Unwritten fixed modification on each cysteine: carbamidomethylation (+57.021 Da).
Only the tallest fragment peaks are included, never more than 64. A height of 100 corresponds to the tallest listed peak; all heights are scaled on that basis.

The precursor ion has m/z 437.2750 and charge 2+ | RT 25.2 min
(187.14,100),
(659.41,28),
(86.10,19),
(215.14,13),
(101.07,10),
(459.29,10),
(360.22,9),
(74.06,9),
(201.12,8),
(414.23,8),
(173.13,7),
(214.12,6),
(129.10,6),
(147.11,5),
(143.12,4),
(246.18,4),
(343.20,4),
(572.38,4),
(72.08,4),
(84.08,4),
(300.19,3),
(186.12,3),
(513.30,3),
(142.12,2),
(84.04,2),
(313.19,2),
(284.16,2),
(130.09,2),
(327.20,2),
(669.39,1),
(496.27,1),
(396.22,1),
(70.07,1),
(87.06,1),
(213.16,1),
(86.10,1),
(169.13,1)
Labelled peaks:
* 147.11 = y1 +K
* 246.18 = y2 +V
* 360.22 = y3 +N
* 459.29 = y4 +V
* 572.38 = y5 +I
* 659.41 = y6 +S
* 215.14 = b2 +TL
* 129.10 = y1-H2O
* 130.09 = y1-NH3
* 343.20 = y3-NH3
* 284.16 = b3-H2O
* 74.06 = a1
* 187.14 = a2
* 173.13 = internal-LS-CO
* 186.12 = internal-VN-CO
* 201.12 = internal-LS
* 213.16 = internal-IV
* 214.12 = internal-VN
* 300.19 = internal-SIV
* 313.19 = internal-VNV
* 327.20 = internal-IVN
* 414.23 = internal-SIVN
* 72.08 = V immonium
* 84.08 = K-NH3 immonium
* 86.10 = L/I immonium
* 87.06 = N immonium
Likeliest peptide: TLSIVNVK
Chance of being right: 99%
Mods: none | Elemental formula: C39H72N10O12 | Theoretical neutral mass: 872.5331 Da | Error: +2.7 ppm | Matched intensity: 90% | Backbone bonds with an ion: 6 of 7 | Protein: Glutamine--fructose-6-phosphate aminotransferase [isomerizing] (glmS, B0MBM7) | Neutral mass: 872.535 Da

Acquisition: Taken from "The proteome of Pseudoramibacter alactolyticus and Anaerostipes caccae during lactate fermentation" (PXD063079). Organisms in this study: Anaerostipes caccae and Pseudoramibacter alactolyticus. Conditions of this sample: material: cells; time: mid-exponential phase. Digestion protease: trypsin. The peptide ions were fragmented by HCD; the mass spectrometer was Q Exactive.